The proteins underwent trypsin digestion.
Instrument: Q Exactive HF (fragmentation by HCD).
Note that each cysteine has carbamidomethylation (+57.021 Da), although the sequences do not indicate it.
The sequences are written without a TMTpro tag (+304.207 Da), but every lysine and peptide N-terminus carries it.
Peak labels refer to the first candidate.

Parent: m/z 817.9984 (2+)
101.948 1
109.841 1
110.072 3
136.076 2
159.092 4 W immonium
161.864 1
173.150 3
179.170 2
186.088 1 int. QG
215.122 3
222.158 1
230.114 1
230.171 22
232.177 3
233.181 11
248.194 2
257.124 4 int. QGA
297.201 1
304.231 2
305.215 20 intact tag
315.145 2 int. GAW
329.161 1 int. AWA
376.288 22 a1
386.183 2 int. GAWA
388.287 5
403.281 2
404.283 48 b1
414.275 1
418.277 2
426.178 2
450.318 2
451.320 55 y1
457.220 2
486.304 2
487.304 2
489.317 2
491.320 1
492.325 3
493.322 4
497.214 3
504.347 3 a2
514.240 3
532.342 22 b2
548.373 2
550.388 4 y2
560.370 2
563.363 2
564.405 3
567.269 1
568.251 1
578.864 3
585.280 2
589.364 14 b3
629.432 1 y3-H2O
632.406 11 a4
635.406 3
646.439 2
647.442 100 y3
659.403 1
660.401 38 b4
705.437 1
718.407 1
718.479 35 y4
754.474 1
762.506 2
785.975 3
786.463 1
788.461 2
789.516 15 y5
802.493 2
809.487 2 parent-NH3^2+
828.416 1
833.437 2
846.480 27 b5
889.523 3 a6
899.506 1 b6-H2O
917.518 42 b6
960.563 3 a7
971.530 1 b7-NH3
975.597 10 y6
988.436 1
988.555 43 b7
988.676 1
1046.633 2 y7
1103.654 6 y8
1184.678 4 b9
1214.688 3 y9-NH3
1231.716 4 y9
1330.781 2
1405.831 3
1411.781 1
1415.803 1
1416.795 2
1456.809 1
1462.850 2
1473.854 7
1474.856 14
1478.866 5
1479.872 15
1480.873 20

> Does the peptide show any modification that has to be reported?
Nope.

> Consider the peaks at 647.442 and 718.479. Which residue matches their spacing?
That is a gap of 71.037, so it matches alanine (A) (residue mass 71.037).

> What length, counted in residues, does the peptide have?
10 residues in total.

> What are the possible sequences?
VQGAWAAPVK (prob. 99%)